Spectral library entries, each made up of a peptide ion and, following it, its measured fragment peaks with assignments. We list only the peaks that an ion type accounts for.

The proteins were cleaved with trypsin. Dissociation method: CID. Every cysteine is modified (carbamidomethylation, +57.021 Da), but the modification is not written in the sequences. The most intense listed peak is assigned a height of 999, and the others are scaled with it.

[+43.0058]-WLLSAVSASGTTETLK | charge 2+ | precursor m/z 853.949
86.10 (287) = imm L/I
147.11 (344) = y1
202.10 (209) = a1
230.09 (328) = b1
260.19 (219) = y2
343.18 (948) = b2
343.23 (298) = y3-H2O
361.24 (906) = y3
385.24 (240) = int. LLSA
456.26 (537) = b3
525.27 (204) = b4-H2O
543.30 (227) = b4
596.31 (787) = b5-H2O
614.32 (697) = b5
692.37 (458) = y6
713.39 (702) = b6
749.40 (335) = y7
836.44 (703) = y8
907.47 (211) = y9
994.50 (999) = y10
1075.57 (254) = y11-H2O
1093.57 (420) = y11
1164.60 (220) = y12
1165.61 (237) = y12 isotope
1251.63 (245) = y13
Confidence: fairly confident, 90%